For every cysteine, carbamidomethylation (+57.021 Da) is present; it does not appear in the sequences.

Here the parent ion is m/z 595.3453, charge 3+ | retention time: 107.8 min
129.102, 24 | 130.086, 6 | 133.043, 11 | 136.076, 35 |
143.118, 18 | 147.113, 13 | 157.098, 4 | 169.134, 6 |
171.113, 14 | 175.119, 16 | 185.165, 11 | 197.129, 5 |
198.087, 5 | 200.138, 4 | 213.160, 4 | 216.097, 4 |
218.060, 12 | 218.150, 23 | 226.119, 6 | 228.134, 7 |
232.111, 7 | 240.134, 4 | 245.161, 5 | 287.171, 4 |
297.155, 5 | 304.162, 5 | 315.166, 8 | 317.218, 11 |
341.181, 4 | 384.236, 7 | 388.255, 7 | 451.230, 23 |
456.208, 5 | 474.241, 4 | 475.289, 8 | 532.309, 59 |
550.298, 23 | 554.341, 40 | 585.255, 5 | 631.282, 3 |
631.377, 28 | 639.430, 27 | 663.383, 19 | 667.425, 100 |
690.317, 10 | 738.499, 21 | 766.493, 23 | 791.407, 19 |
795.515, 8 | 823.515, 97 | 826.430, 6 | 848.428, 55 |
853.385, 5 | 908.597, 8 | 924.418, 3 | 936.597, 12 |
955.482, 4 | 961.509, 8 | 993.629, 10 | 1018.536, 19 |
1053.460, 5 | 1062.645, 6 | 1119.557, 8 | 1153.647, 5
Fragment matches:
- 129.102: y1-H2O
- 130.086: y1-NH3
- 133.043: Imm-C(cam)
- 143.118: internal IG-CO
- 147.113: y1
- 157.098: internal VG
- 171.113: internal IG
- 198.087: internal GSA-H2O
- 200.138: y2-H2O
- 216.097: internal GSA
- 218.060: internal GC
- 218.150: y2
- 228.134: internal LN
- 315.166: internal VGSA
- 317.218: y3
- 384.236: b3
- 388.255: y4
- 475.289: y5
- 532.309: y6
- 550.298: y12-H2O 2+
- 554.341: b5
- 631.377: y7
- 639.430: a6
- 667.425: b6
- 738.499: a7
- 766.493: b7
- 791.407: y8
- 795.515: a8
- 823.515: b8
- 848.428: y9
- 908.597: a9
- 936.597: b9
- 961.509: y10
- 993.629: b10
- 1018.536: y11
- 1153.647: b11
Shortlist:
1) RLNIGLVGLGCVGSAVAK - 0.99
Mods: only the fixed ones | Calculated monoisotopic mass: 1783.0138 Da | Error: +0.1 ppm | Intensity explained: 77% | Cleavages seen: 14 of 17 | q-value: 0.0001 | From protein: Homoserine dehydrogenase (hom, P56429) | Species: Helicobacter pylori | Neutral mass: 1783.014 Da
Probable co-eluting peptide: LVAAINAVTSETGVEAYTDQNGR [z=4] - y1 175.119, b2 213.160, y4 474.241, y6 690.317, y7 853.385, y8 924.418, y9 1053.460

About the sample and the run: The sample: organism: Helicobacter pylori. The digest was prepared with trypsin.